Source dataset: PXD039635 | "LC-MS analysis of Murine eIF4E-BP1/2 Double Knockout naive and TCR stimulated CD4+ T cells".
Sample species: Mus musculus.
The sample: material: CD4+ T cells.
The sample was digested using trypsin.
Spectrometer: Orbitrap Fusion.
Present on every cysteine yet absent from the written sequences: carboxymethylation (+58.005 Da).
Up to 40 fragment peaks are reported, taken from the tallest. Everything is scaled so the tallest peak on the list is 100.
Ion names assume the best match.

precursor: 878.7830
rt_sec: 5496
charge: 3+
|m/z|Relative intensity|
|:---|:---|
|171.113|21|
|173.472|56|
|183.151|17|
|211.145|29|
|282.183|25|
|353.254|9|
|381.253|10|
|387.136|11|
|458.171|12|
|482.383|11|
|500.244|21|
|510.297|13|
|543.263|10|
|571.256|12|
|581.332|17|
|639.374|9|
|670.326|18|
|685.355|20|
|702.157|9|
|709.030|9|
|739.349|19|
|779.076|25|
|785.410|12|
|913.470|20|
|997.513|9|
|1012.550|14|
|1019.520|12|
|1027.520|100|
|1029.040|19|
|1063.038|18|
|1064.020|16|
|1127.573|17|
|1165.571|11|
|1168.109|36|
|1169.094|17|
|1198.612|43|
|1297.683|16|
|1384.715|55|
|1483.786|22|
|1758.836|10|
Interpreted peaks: 500.244: y4; 785.410: y7; 913.470: y8; 1012.550: y9; 1127.573: y10; 1198.612: y11; 1297.683: y12; 1384.715: y13; 1483.786: y14; 1027.520: y19++; 1063.038: y20++; 1168.109: y22++; 779.076: y22+++; 171.113: b2; 510.297: b5; 581.332: b6; 183.151: int. PL-CO; 211.145: int. PL; 282.183: int. PLA; 387.136: int. PCQ; 458.171: int. APCQ; 571.256: int. PCQAL; 670.326: int. PCQALV
Call: VAEPLAPCQALVSVADVQATLHGMR (99%)
Mods: only the fixed ones
Monoisotopic mass: 2633.3305 Da
Error: -1.3 ppm
Cleavages seen: 13 of 24
Source protein: Serine/threonine-protein phosphatase 6 regulatory subunit 1 (Ppp6r1, Q7TSI3)
Residues: 768-792
Organism: Mus musculus
Order taken from the database: V1-A2, P4-L5, P7-L11, A19-L21, H22-R25